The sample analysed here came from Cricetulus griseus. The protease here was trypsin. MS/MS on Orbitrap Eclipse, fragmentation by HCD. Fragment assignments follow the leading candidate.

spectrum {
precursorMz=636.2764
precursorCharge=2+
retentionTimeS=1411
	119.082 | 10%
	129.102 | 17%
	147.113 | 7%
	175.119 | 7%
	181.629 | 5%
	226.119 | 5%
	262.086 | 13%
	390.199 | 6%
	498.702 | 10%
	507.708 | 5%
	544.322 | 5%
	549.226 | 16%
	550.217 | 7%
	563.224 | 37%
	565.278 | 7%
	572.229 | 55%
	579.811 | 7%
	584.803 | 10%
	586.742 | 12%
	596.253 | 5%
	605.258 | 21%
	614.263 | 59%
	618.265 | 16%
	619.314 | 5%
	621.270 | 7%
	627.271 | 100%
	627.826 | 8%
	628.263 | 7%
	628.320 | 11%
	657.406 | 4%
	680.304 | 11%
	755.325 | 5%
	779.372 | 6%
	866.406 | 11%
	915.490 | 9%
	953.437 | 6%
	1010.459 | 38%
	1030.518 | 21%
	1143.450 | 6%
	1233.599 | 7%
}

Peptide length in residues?
The peptide is 12 residues long.

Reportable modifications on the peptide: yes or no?
Yes, the peptide carries carbamidomethylation on C2.

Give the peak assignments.
y1 at 175.119 | b2 at 262.086 | y5 at 565.278 | parent-18(2+) at 627.271 | y6 at 680.304 | y7 at 779.372 | y8 at 866.406 | y9 at 953.437 | y10 at 1010.459

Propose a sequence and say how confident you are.
- TC(cam)GSSVDMASTR | 99%

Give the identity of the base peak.
Assignment for m/z 627.271: parent-18(2+), i.e. the whole peptide after loss of water.